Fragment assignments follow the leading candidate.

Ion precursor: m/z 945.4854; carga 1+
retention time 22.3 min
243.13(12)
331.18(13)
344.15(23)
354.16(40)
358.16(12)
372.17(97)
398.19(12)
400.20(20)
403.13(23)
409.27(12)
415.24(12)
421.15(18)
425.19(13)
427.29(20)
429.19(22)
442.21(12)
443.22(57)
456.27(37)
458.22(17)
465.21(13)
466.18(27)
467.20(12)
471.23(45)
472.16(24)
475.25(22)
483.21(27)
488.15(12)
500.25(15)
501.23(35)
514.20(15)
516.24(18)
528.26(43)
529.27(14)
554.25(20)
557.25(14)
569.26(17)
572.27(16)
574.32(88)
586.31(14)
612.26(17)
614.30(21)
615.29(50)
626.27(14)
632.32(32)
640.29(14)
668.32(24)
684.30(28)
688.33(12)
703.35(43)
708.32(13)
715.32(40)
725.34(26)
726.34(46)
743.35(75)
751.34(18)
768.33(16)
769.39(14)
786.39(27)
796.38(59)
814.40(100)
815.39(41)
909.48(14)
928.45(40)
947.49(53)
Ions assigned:
331.18 → y3
475.25 → y5
574.32 → y6
703.35 → y7
243.13 → b2
372.17 → b3
471.23 → b4
528.26 → b5
615.29 → b6
743.35 → b7
814.40 → b8
458.22 → y5-NH3
815.39 → y8-NH3
725.34 → b7-H2O
796.38 → b8-H2O
786.39 → a8
928.45 → parent-NH3
344.15 → int GSQA
358.16 → int EEV
Candidate: LEEVGSQAL [very strong]
Calculated mass: 944.4815 Da | Mass error: -3.5 ppm | Share of listed intensity explained: 46% | Backbone bonds with an ion: 7 of 8 | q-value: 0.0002

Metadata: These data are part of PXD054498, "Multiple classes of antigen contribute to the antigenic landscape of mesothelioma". The origin of the sample is Homo sapiens. The sample: material: pleural effusion cells; clinical group: epithelioid malignant pleural mesothelioma; extract: HLA class I peptides (W6/32 immunoprecipitation). Peptides analyzed as is, no protease digest. MS instrument: Bruker Daltonics timsTOF series.